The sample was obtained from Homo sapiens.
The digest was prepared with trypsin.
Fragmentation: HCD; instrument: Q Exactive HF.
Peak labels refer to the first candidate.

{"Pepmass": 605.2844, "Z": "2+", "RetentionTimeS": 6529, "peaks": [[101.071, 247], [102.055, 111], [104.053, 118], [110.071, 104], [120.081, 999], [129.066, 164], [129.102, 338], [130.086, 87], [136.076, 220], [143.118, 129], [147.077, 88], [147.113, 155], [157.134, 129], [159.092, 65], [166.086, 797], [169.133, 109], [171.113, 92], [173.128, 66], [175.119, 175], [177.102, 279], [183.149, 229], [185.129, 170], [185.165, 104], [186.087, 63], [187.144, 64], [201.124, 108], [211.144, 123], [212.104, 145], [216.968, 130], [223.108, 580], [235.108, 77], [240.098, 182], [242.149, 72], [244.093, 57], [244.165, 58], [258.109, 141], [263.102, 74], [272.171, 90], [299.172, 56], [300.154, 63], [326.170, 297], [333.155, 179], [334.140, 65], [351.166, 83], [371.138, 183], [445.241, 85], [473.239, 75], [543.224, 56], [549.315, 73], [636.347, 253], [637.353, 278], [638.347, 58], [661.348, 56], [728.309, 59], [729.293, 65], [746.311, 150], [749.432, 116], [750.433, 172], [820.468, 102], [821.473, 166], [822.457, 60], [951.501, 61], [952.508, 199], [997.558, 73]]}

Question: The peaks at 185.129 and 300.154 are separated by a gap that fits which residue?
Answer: The gap amounts to 115.025; the matching residue is aspartate (D) at residue mass 115.027.

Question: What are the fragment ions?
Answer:
101.07	immonium Q
120.08	immonium F
157.13	a2
166.09	y1
185.13	b2
223.11	y2
299.17	GLQ internal
300.15	b3
333.16	y3-H2O
334.14	y3-NH3
351.17	y3
728.31	b7-H2O
729.29	b7-NH3
746.31	b7

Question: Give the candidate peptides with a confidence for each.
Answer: LADQC(cam)TGLQGF
Confidence: 0.99

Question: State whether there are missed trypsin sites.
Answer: None.